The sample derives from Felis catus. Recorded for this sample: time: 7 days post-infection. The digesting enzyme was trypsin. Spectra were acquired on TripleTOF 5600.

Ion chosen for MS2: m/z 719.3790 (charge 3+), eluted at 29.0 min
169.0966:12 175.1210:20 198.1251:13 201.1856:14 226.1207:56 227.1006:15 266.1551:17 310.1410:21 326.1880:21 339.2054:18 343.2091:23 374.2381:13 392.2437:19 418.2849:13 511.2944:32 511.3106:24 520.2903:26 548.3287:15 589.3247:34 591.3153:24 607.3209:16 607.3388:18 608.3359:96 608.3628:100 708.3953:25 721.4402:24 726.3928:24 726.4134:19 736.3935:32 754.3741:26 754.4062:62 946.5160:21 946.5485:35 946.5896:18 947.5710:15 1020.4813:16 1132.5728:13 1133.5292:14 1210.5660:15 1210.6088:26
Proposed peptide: (+304.21)-SQSFPETEPQLPPAPAR (confidence 99%)
Monoisotopic mass: 2155.1216 Da
Precursor error: -3.0 ppm
Intensity explained: 56%
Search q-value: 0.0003
Protein: Tensin 1 (TNS1, A0ABI7Y9K7)
Protein positions: 765-781
Precursor neutral mass: 2155.115 Da
Residues the ladder does not order: Q2-S3, P5-E8, P9-Q10, P13-A14, P15-A16
Identified fragments:
169.0966 12 int PA
175.1210 20 y1
198.1251 13 int PQ-CO
201.1856 14 ?
226.1207 56 int PQ
227.1006 15 ?
266.1551 17 ?
310.1410 21 ?
326.1880 21 y3-NH3
339.2054 18 int PQL
343.2091 23 y3
374.2381 13 ?
392.2437 19 b1
418.2849 13 ?
511.2944 32 y5
511.3106 24 ?
520.2903 26 ?
548.3287 15 ?
589.3247 34 b3-H2O
591.3153 24 y6-NH3
607.3209 16 ?
607.3388 18 b3
608.3359 96 ?
608.3628 100 y6
708.3953 25 ?
721.4402 24 y7
726.3928 24 ?
726.4134 19 a4
736.3935 32 b4-H2O
754.3741 26 ?
754.4062 62 b4
946.5160 21 ?
946.5485 35 y9
946.5896 18 ?
947.5710 15 ?
1020.4813 16 ?
1132.5728 13 ?
1133.5292 14 ?
1210.5660 15 ?
1210.6088 26 b8